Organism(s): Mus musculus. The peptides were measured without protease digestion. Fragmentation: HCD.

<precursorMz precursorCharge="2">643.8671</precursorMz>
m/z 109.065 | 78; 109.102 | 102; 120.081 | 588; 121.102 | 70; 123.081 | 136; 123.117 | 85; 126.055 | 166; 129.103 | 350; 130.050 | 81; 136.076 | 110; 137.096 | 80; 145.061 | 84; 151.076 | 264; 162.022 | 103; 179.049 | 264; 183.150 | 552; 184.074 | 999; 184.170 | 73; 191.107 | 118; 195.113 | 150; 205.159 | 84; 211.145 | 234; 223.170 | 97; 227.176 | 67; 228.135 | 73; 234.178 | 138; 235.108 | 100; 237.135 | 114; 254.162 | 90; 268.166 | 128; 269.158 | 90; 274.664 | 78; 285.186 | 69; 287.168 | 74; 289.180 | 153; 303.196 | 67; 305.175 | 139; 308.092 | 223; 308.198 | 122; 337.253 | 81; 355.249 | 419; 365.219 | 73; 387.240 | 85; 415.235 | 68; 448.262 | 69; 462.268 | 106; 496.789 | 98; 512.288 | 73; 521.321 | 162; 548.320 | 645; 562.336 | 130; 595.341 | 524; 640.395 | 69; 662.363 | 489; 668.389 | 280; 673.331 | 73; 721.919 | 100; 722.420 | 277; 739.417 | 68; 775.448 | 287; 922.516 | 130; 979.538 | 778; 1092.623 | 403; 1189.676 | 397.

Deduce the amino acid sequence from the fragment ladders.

Given a precursor m/z of 643.8671 and a charge of 2+, the neutral mass equals 1285.720 Da.

Reading the y ions from the C-terminus, with water plus a proton (19.018) as the start:
y ion 548.320: +529.302 = a gap of unknown composition
y ion 662.363: +114.043 = N
y ion 775.448: +113.085 = L/I
y ion 922.516: +147.068 = F
y ion 979.538: +57.022 = G
y ion 1092.623: +113.085 = L/I
y ion 1189.676: +97.053 = P
From the final y ion to the full peptide (MH+): 97.05 = P

The b series is read from the N-terminus and starts from a proton (1.007):
b2 195.113: +194.106 = tentatively P + P
b3 308.198: +113.085 = L/I
b4 365.219: +57.021 = G
b5 512.288: +147.069 = F
b7 739.417: +227.129 = a mass that would fit A + R, or L/I + N, or Q + V
MH+ - H2O - last b ion: 529.30 = a gap of unknown composition

These singly charged ions give only part of the sequence: PPLGFLN(529.302 Da). Any L could be I.

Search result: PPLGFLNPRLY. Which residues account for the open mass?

The gap of 529.302 is PRLY, calculated 529.301.
Whole peptide: calculated 1285.718 Da, measured 1285.720.

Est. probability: 99%
Peak identities:
y8: 979.538
y4: 548.320
imm(F): 120.081
y10(2+): 595.341
y5: 662.363
y9: 1092.623
y10: 1189.676
y6: 775.448
b2: 195.113
y7: 922.516
internal PLG: 268.166
b3: 308.198
imm(Y): 136.076
b9(2+): 496.789
b4: 365.219
b5: 512.288
b7: 739.417
internal PLGF: 415.235